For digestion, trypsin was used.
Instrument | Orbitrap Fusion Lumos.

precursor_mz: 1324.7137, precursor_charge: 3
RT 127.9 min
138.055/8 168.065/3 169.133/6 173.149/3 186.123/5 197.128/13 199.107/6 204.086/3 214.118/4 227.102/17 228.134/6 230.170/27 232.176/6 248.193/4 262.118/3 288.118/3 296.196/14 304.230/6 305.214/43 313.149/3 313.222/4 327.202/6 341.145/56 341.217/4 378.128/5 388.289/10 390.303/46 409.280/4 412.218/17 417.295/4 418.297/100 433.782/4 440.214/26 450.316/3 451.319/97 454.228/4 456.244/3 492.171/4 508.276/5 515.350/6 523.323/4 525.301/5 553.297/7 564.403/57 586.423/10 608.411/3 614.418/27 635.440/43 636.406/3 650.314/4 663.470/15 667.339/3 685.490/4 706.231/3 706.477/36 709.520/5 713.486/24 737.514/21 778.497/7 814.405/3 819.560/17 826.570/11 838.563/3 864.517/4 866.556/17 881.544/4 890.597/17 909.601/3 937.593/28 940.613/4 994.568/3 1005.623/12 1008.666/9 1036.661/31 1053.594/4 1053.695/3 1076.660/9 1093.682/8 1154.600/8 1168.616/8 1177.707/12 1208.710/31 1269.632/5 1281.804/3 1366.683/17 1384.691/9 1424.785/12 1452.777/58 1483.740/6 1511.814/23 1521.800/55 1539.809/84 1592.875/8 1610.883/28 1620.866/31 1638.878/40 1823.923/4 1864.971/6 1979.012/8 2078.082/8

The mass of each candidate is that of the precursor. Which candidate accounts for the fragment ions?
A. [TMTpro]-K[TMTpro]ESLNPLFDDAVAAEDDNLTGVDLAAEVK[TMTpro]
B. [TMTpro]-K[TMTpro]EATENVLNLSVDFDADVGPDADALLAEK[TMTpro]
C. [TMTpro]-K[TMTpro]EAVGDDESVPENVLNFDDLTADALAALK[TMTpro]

The answer is C, [TMTpro]-K[TMTpro]EAVGDDESVPENVLNFDDLTADALAALK[TMTpro].

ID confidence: confident
Marked peaks: 451.32 -> y1+; 564.40 -> y2+; 635.44 -> y3+; 706.48 -> y4+; 819.56 -> y5+; 890.60 -> y6+; 1005.62 -> y7+; 1076.66 -> y8+; 1177.71 -> y9+; 737.51 -> b1+; 866.56 -> b2+; 433.78 -> b2++; 937.59 -> b3+; 1036.66 -> b4+; 1093.68 -> b5+; 1208.71 -> b6+; 1452.78 -> b8+; 1539.81 -> b9+; 1638.88 -> b10+; 1864.97 -> b12+; 1979.01 -> b13+; 2078.08 -> b14+; 1521.80 -> b9-H2O+; 1620.87 -> b10-H2O+; 709.52 -> a1+; 838.56 -> a2+; 909.60 -> a3+; 1008.67 -> a4+; 1424.79 -> a8+; 1511.81 -> a9+; 1610.88 -> a10+; 169.13 -> int(VP-CO); 186.12 -> int(NV-CO); 197.13 -> int(VP); 199.11 -> int(PE-CO); 214.12 -> int(NV); 227.10 -> int(PE); 228.13 -> int(LN); 262.12 -> int(NF); 288.12 -> int(TAD); 327.20 -> int(NVL); 341.15 -> int(PEN); 378.13 -> int(FDD); 440.21 -> int(VPEN); 456.24 -> int(ENVL); 492.17 -> int(NFDD); 553.30 -> int(PENVL); 667.34 -> int(PENVLN); 305.21 -> cleaved tag